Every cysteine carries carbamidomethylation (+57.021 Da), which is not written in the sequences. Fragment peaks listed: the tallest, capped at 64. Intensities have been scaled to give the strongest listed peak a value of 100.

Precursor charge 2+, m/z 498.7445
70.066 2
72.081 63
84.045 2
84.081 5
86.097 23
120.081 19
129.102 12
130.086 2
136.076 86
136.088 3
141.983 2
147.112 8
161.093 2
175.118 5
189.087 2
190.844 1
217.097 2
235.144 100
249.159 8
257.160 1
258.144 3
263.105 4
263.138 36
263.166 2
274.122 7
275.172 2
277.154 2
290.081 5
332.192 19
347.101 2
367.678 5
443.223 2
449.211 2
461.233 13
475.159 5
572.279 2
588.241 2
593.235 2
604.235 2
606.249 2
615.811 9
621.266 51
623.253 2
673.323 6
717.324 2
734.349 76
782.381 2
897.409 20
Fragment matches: {"y1 +K": 147.11, "y2 +Q": 275.17, "y3 +G": 332.19, "y4 +E": 461.23, "y5 +C": 621.27, "y6 +I": 734.35, "y6^2": 367.68, "y7 +Y": 897.41, "y7^2": 449.21, "b2 +VY": 263.14, "y1-H2O": 129.10, "y1-NH3": 130.09, "y2-H2O": 257.16, "y2-NH3": 258.14, "y4-H2O": 443.22, "y5-NH3": 604.24, "y6-NH3": 717.32, "a2": 235.14, "int. YI-CO": 249.16, "int. IC": 274.12, "int. YI": 277.15, "int. CE": 290.08, "int. CEG": 347.10, "int. CEGQ": 475.16, "Imm-V": 72.08, "Imm-E-H2O": 84.05, "Imm-K-NH3": 84.08, "Imm-L/I": 86.10, "Imm-Y": 136.08}
First choice: VYICEGQK, probability 99%
PTMs: only the fixed ones | Elemental formula: C43H69N11O14S | Theoretical neutral mass: 995.4746 Da | Precursor mass error: -0.2 ppm | Share of listed intensity explained: 89% | Cleavages seen: 7 of 7 | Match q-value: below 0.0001 | Precursor neutral mass: 995.474 Da

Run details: The specimen is from Nasonia vitripennis. The proteins were cleaved with trypsin. Measured on Q Exactive HF.